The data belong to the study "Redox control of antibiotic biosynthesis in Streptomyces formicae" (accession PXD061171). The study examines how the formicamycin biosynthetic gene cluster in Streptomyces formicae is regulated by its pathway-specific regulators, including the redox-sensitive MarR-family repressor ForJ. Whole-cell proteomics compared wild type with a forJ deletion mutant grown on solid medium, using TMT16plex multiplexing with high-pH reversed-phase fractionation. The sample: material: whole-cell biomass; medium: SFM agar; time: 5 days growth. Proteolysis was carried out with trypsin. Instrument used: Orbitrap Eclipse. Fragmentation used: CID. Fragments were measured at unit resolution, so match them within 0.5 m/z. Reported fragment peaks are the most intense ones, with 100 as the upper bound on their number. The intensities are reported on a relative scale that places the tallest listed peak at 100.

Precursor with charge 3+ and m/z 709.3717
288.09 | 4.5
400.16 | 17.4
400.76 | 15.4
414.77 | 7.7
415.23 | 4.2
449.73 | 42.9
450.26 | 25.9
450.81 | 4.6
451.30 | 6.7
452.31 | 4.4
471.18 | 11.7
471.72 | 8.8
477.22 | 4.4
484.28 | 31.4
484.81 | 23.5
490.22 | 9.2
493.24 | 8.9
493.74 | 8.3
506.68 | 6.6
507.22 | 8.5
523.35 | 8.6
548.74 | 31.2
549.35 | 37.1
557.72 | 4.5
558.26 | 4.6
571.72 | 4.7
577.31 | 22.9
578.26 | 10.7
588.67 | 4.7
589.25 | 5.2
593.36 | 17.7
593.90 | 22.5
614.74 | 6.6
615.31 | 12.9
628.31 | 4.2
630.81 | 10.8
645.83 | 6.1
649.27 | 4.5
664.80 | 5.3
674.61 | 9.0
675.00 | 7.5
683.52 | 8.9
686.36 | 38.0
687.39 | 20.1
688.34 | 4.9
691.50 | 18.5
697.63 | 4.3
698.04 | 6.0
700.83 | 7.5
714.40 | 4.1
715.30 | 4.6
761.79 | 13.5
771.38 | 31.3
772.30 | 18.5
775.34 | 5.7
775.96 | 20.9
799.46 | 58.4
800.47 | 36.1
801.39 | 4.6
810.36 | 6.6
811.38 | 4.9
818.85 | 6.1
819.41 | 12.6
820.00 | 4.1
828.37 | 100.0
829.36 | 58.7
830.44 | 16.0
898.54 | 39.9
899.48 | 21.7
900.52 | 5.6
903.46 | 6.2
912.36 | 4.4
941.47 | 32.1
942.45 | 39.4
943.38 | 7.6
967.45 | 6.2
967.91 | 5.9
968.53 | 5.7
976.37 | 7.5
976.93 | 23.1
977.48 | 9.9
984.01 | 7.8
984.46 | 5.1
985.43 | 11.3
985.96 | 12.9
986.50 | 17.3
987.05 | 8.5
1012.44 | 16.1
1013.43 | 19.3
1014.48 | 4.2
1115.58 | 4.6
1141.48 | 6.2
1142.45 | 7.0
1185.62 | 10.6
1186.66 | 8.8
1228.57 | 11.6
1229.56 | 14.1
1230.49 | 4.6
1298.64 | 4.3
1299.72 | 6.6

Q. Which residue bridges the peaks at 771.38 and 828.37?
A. They sit 56.99 apart, and that matches glycine (G) (residue mass 57.02).

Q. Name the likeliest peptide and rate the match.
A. [TMTpro]-AFYLVSEALGGHSWER
ID confidence: firm, 99%

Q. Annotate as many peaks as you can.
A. y7++ (414.77), b5++ (449.73), y8++ (471.18), y3 (490.22), y9++ (507.22), b2 (523.35), y4 (577.31), y4 isotope (578.26), b8++ (593.36), y11++ (614.74), b3 (686.36), b3 isotope (687.39), y5 (714.40), y6 (771.38), y6 isotope (772.30), b4 (799.46), b4 isotope (800.47), b13++ (819.41), y7 (828.37), y7 isotope (829.36), b5 (898.54), b5 isotope (899.48), y8 (941.47), b15++ (976.93), b6 (985.43), y9 (1012.44), y10 (1141.48), b8 (1185.62), b8 isotope (1186.66), y11 (1228.57), b9 (1298.64)

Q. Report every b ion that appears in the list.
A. b2, b3, b4, b5, b6, b8, b9, b13 and b15.